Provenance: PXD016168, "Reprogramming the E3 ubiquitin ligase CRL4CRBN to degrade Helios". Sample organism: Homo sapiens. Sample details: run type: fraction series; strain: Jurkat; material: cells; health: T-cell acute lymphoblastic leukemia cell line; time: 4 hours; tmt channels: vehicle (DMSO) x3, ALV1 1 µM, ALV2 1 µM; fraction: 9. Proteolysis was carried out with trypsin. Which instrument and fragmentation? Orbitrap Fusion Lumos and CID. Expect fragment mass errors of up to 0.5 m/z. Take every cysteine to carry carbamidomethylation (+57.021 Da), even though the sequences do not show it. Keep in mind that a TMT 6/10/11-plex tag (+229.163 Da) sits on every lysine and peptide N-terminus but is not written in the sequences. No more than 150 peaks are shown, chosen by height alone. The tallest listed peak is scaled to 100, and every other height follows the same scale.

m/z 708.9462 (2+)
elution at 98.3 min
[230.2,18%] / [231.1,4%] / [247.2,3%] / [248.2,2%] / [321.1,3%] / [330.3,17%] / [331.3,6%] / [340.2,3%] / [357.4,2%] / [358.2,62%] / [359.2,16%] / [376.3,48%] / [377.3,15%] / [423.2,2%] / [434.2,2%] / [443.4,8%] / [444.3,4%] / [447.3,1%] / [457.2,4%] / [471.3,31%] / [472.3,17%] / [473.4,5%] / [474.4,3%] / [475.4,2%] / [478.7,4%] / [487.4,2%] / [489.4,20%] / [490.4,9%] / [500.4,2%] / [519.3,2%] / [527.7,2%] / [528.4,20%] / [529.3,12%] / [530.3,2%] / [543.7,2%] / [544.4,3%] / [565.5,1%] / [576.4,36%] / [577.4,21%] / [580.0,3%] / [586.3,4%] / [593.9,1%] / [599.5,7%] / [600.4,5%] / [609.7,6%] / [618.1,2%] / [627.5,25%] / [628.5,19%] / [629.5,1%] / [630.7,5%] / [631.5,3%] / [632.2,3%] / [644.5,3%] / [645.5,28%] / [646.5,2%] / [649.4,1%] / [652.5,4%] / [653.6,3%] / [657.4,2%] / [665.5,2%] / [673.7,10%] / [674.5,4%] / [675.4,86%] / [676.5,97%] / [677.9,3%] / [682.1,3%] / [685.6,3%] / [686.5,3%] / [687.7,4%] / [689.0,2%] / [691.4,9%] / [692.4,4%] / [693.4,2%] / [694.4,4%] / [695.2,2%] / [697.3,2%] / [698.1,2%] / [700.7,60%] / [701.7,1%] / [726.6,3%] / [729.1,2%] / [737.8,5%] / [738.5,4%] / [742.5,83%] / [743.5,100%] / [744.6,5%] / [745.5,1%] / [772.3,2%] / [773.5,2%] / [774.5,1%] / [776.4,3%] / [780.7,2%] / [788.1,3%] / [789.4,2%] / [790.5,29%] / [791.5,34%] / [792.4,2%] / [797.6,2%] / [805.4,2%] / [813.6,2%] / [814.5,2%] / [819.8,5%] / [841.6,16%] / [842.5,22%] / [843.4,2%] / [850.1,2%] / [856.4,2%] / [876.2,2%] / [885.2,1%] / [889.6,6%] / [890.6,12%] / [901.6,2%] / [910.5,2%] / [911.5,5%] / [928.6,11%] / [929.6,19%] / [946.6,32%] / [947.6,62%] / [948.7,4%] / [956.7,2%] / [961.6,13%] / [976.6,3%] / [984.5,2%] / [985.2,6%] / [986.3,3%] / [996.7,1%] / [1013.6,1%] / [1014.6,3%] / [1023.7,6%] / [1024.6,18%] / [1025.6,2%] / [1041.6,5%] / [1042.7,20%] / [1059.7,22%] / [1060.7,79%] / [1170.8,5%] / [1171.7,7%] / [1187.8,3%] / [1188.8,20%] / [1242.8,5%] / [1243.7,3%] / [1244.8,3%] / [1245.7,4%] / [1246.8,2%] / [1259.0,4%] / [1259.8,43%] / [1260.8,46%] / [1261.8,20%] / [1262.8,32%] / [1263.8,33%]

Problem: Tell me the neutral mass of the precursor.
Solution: The m/z less the proton mass (1.00728), all multiplied by 2, is 1415.878 Da.

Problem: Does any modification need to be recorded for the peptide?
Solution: Negative.

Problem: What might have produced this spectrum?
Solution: QLGVDVSIK
Confidence in the match: 99%

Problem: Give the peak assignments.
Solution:
330.3,a1
358.2,b1
376.3,y1
377.3,y1 iso1
443.4,a2
471.3,b2
489.4,y2
490.4,y2 iso1
500.4,a3
528.4,b3
576.4,y3
599.5,a4
627.5,b4
675.4,y4
742.5,b5
773.5,y5-NH3
774.5,y5-NH3 iso1
790.5,y5
841.6,b6
889.6,y6
910.5,b7-H2O
911.5,b7-NH3
928.6,b7
929.6,y7-NH3
946.6,y7
1023.7,b8-H2O
1024.6,b8-NH3
1025.6,b8-NH3 iso1
1042.7,y8-NH3
1059.7,y8

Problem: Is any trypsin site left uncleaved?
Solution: None present.

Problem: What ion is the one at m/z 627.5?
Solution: The ion b4 gives the peak at m/z 627.5; it corresponds to the first 4 residues (QLGV), charge 1+.

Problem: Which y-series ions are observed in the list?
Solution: y1, y2, y3, y4, y5, y6, y7 and y8.